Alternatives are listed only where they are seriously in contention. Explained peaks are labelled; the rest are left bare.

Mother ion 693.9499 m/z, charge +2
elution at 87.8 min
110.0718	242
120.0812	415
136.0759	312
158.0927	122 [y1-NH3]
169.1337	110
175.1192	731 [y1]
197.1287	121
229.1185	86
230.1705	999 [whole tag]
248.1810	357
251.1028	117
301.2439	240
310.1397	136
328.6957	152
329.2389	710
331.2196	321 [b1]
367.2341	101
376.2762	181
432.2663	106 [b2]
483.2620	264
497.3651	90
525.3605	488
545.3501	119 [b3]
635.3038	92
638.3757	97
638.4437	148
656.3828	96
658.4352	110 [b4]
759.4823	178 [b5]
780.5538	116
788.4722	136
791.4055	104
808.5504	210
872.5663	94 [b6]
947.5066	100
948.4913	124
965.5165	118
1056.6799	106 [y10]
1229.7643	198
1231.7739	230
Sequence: [+229.1629]-TTLLTLIGGLR [99%]
Calculated monoisotopic mass: 1385.8809 Da
Precursor error: +3.1 ppm
Explained intensity: 33%
Protein: ATPase (Synpcc7942_0564, Q31QS3)
Position in protein: 50-60
Organism: Synechococcus elongatus
Precursor neutral mass: 1385.885 Da
Order not fixed by the main ion series: I7-L10

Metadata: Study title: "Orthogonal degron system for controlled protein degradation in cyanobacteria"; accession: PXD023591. Sample species: Synechococcus elongatus PCC 7942 = FACHB-805. Sample details: strain: PCC 7942; method: TMT labelling, nanoLC-MS/MS Q Exactive HF-X, HCD DDA; mixed conditions: uninduced, 2 h induced, 4 h induced degron system (3 replicates each). Protein cleavage by trypsin.